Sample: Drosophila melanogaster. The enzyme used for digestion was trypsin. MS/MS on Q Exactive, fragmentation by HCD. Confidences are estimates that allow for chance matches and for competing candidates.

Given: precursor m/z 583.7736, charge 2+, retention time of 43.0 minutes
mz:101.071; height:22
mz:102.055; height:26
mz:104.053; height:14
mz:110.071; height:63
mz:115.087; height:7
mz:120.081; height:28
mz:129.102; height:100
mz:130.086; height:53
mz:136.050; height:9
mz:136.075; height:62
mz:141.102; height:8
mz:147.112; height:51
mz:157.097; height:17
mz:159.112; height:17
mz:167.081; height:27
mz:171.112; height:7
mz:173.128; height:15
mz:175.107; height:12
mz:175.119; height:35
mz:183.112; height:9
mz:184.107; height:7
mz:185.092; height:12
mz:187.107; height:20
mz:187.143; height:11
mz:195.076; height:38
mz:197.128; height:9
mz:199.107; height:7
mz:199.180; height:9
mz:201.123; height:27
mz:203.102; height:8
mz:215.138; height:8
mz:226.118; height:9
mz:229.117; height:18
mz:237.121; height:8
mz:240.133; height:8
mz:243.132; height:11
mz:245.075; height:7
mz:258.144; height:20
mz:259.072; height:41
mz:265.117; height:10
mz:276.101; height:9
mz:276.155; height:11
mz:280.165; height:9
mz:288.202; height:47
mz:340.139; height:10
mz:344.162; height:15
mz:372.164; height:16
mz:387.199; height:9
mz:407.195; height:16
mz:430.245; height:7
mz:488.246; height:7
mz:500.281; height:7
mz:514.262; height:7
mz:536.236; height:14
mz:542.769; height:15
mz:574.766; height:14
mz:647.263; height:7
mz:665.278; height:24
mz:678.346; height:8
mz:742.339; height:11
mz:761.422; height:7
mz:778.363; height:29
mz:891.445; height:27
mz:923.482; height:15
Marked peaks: 101.07 is a(1), 102.06 is immonium E, 104.05 is immonium M, 129.10 is y(1)-H2O, 130.09 is y(1)-NH3, 147.11 is y(1), 258.14 is y(2)-H2O, 259.07 is b(2)-NH3, 276.10 is b(2), 276.16 is y(2), 407.20 is y(3), 536.24 is y(4), 574.77 is precursor-H2O^2, 647.26 is y(5)-H2O, 665.28 is y(5), 742.34 is b(6)-H2O, 778.36 is y(6), 891.45 is y(7)
Top hit: QM(+15.99)ILEEMEK (0.99)
Molecular formula: C48H83N11O18S2; Calculated mass: 1165.5359 Da; Mass error: -2.8 ppm; Protein: GH10002p (Dmel\CG6013, Q9VE08); Protein's organism: Drosophila melanogaster; Precursor neutral mass: 1165.533 Da; Stretches of unproven order: Q1-M2